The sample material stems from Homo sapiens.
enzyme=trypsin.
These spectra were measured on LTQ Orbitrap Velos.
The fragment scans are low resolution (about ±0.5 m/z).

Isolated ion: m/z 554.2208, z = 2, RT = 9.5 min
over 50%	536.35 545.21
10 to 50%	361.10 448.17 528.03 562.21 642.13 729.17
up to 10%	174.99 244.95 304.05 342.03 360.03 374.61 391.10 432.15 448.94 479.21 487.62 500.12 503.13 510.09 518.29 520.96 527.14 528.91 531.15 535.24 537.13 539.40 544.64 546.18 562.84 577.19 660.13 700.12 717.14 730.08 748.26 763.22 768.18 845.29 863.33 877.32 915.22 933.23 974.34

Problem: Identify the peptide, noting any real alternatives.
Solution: EDDWNSGER - 99%

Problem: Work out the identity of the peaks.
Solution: 174.99 = y1, 244.95 = b2, 361.10 = y3, 432.15 = y7^2+, 448.17 = y4, 528.03 = b4-H2O, 528.91 = b4-H2O isotope, 545.21 = precursor-H2O^2+, 562.21 = y5, 642.13 = b5-H2O, 660.13 = b5, 729.17 = b6-H2O, 748.26 = y6, 863.33 = y7, 915.22 = b8-H2O, 933.23 = b8

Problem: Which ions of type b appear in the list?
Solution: b2, b5 and b8.

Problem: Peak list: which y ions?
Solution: y1, y3, y4, y5, y6 and y7.

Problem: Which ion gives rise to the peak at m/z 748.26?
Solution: Peak m/z 748.26 -> y6: the last 6 residues (WNSGER), charge 1+.